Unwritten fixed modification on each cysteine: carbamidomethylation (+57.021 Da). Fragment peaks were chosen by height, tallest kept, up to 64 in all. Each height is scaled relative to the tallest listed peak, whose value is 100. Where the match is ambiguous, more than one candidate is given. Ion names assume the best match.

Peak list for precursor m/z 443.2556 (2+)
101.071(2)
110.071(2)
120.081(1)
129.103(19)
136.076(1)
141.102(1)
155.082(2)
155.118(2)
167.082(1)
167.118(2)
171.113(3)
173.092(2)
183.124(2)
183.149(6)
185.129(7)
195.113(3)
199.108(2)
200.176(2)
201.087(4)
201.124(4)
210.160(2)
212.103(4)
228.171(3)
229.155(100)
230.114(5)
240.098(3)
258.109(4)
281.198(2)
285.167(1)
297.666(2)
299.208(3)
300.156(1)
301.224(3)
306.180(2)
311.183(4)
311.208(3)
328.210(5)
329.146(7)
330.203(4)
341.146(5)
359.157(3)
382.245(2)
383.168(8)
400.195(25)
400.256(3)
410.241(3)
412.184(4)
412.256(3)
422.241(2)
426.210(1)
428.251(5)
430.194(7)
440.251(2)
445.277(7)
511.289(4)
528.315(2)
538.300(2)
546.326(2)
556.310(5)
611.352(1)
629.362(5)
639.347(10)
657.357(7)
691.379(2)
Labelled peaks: 101.07 immonium Q | 171.11 internal VA | 173.09 internal AE-CO | 199.11 internal TP | 200.18 a2 | 201.09 internal AE | 210.16 b2-H2O | 212.10 internal QT-H2O | 228.17 b2 | 229.16 y2 | 230.11 internal QT | 240.10 internal EQ-H2O | 258.11 internal EQ | 281.20 b3-H2O | 299.21 b3 | 300.16 internal VAE | 329.15 internal AEQ | 330.20 y3 | 341.15 internal EQT-H2O | 359.16 internal EQT | 400.26 a4 | 410.24 b4-H2O | 428.25 b4 | 430.19 internal AEQT | 440.25 y4-H2O | 528.32 a5 | 538.30 b5-H2O | 556.31 b5 | 629.36 a6 | 639.35 b6-H2O | 657.36 b6
Interpretation: KVAEQTPL, probability 99%
Modifications: none | Monoisotopic mass: 884.4967 Da | Precursor error: -0.1 ppm | Bonds covered: 5 of 7 | Protein match: Aldehyde dehydrogenase domain-containing protein (alh-1, Q20780) | Position in protein: 202-209 | Organism: Caenorhabditis elegans | Observed mass: 884.497 Da | Residues whose order the peaks leave open: K1-V2, P7-L8

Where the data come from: Biological source: Caenorhabditis elegans. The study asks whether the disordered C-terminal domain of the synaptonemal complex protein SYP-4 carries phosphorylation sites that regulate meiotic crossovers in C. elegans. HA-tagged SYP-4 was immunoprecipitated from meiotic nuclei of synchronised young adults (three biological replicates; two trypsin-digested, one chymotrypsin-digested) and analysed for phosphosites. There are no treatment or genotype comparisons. The proteins had been digested by chymotrypsin.